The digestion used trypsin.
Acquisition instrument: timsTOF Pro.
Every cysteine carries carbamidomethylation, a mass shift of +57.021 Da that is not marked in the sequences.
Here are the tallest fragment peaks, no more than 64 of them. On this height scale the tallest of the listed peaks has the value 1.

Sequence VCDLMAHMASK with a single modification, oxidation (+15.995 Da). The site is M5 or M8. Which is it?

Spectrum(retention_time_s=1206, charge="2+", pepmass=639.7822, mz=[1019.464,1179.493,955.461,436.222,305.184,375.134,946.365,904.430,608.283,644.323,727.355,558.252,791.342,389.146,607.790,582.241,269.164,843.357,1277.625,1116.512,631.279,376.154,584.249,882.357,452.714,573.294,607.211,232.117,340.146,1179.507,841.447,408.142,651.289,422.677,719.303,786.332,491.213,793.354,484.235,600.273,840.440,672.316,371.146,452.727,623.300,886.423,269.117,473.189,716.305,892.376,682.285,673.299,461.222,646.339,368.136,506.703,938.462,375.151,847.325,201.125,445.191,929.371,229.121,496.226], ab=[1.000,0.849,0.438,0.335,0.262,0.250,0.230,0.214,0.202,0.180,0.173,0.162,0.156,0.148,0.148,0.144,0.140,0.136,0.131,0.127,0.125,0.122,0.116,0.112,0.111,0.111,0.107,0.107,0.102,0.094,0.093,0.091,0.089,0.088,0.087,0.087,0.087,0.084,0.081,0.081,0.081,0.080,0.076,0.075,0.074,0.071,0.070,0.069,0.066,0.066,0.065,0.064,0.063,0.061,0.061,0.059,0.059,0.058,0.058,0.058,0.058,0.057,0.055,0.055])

y4 at 436.222, y6 at 644.323 and b7 at 843.357: consistent with M5, not with M8. Site assignment: M5 (VCDLM[+15.9949]AHMASK).

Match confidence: secure, 99%
Labelled peaks:
y3 305.184
int(AHM) 340.146
b3 375.134
int(DLM[+15.9949]) 376.154
y4 436.222
y8^2 452.727
prec-CH4SO^2 607.790
prec-NH3^2 631.279
y6 644.323
y7-CH4SO 727.355
y7 791.342
y8-CH4SO 840.440
b7 843.357
y8-H2O 886.423
y8 904.430
y9-CH4SO 955.461
y9 1019.464
y10 1179.493